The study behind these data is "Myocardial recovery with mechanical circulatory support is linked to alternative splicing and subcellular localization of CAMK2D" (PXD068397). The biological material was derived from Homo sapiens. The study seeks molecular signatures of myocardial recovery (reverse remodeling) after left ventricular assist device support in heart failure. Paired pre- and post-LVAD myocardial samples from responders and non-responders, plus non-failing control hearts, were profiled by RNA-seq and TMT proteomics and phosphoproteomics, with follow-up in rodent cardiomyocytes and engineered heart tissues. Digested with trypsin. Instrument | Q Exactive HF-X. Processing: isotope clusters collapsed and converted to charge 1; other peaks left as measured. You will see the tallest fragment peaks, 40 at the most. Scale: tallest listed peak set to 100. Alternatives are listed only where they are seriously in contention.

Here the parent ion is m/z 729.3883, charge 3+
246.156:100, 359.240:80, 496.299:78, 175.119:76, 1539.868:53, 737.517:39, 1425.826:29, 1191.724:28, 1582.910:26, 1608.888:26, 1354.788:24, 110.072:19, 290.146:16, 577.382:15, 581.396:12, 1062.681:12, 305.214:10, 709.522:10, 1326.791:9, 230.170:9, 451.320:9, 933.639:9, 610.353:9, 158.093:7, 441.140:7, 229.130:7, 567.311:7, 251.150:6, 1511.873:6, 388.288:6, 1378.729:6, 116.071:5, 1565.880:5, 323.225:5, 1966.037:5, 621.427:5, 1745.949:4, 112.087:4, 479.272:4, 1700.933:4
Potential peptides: {"[+304.2071]-K[+304.2071]PVEEYANC[+47.9847]HLAR": "90%"}
Mods: a TMTpro tag on the N-terminus, a TMTpro tag on K1 and trioxidation on C9
Elemental formula: C82[13C]14H154N22[15N]4O29S
Monoisotopic mass: 2185.1447 Da
Mass error: -0.7 ppm
Explained intensity: 77%
Backbone bonds with an ion: 11 of 12
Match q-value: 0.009
Protein's organism: Homo sapiens
Order not fixed by the main ion series: P2-V3
Fragment assignments:
m/z 175.119: y1
m/z 246.156: y2
m/z 359.240: y3
m/z 496.299: y4
m/z 737.517: b1
m/z 933.639: b3
m/z 1062.681: b4
m/z 1191.724: b5
m/z 1354.788: b6
m/z 1425.826: b7
m/z 1539.868: b8
m/z 158.093: y1-NH3
m/z 229.130: y2-NH3
m/z 479.272: y4-NH3
m/z 709.522: a1
m/z 1326.791: a6
m/z 1511.873: a8
m/z 251.150: internal HL
m/z 110.072: imm H
m/z 112.087: imm R-NH3
m/z 305.214: tag ion